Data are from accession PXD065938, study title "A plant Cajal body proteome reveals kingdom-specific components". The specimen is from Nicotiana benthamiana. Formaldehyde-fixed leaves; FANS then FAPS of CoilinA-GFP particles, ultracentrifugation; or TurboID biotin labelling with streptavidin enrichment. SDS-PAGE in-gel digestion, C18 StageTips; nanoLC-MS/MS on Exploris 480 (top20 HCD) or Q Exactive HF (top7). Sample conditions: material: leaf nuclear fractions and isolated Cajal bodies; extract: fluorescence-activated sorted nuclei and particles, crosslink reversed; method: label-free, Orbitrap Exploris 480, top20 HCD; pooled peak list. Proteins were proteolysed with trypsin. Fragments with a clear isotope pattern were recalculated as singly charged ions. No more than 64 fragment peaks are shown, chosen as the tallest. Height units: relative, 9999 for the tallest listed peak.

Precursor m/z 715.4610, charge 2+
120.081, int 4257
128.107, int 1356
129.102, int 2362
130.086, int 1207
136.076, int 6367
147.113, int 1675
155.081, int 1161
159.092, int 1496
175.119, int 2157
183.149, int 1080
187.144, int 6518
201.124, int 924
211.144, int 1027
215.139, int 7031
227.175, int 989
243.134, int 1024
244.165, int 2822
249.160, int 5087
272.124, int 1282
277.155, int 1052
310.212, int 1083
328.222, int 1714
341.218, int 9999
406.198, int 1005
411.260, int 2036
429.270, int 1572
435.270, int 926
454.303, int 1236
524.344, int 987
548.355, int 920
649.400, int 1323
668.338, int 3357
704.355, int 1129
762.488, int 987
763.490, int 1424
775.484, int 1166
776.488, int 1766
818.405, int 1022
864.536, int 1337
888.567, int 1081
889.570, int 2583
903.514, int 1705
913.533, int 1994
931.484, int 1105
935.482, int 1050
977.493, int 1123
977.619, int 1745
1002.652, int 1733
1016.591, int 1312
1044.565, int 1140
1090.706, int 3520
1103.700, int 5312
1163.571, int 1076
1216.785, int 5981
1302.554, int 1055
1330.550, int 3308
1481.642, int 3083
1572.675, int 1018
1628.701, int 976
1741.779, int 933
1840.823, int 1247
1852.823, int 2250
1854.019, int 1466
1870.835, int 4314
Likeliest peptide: TLLTIIHAILPPK
How sure: very high, 99%
Modified residues: none | Share of listed intensity explained: 31% | Cleavages seen: 9 of 12 | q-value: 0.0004 | Order not shown by the fragments: T1-L2, H7-I9
Labelled peaks: [(129.102, "y1-H2O"), (130.086, "y1-NH3"), (147.113, "y1"), (187.144, "a2"), (215.139, "b2"), (244.165, "y2"), (310.212, "b3-H2O"), (328.222, "b3"), (341.218, "y3"), (411.260, "b4-H2O"), (429.270, "b4"), (435.270, "int IIHA"), (454.303, "y4"), (524.344, "b5-H2O"), (775.484, "y7"), (888.567, "y8")]